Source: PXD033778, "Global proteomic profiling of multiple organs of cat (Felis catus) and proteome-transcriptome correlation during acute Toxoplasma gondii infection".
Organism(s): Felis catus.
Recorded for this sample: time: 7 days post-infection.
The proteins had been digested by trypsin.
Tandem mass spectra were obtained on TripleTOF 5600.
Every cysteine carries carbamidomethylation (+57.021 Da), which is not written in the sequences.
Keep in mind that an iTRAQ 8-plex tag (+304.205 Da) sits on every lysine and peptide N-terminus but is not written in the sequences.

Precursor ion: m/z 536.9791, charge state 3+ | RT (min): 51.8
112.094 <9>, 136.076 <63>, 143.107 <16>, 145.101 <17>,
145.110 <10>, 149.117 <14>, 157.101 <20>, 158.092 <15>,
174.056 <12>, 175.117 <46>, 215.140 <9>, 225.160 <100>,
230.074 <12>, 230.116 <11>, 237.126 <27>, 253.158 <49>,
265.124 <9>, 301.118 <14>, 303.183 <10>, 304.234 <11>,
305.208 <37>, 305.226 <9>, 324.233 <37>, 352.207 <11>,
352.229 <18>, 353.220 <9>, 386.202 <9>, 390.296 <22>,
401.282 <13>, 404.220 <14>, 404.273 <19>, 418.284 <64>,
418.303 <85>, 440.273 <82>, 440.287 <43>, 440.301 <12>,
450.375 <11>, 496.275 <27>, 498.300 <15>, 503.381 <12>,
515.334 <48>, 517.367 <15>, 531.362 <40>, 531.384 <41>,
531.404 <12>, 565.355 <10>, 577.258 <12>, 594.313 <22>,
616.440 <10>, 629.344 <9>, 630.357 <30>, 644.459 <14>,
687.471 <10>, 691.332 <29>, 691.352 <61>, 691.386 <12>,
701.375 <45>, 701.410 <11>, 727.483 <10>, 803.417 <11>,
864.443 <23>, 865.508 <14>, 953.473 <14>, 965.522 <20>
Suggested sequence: LLLTYADNILR 0.99
Modifications: only the fixed ones | Theoretical neutral mass: 1607.9553 Da | Error: -24.8 ppm | Explained intensity: 29% | Bonds covered: 8 of 10 | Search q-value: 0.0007 | From protein: Peptide-N(4)-(N-acetyl-beta-glucosaminyl)asparagine amidase (NGLY1, A0ABI7X0X0) | Protein positions: 34-44 | Precursor neutral mass: 1607.915 Da | Residues whose order the peaks leave open: Y5-A6
Peaks accounted for:
Y immonium: 136.076
y1-NH3+: 158.092
y1+: 175.117
a1+: 390.296
y3+: 401.282
b1+: 418.303
y4-NH3+: 498.300
a2+: 503.381
y4+: 515.334
b2+: 531.384
y5+: 630.357
b3+: 644.459
y7+: 864.443
y8+: 965.522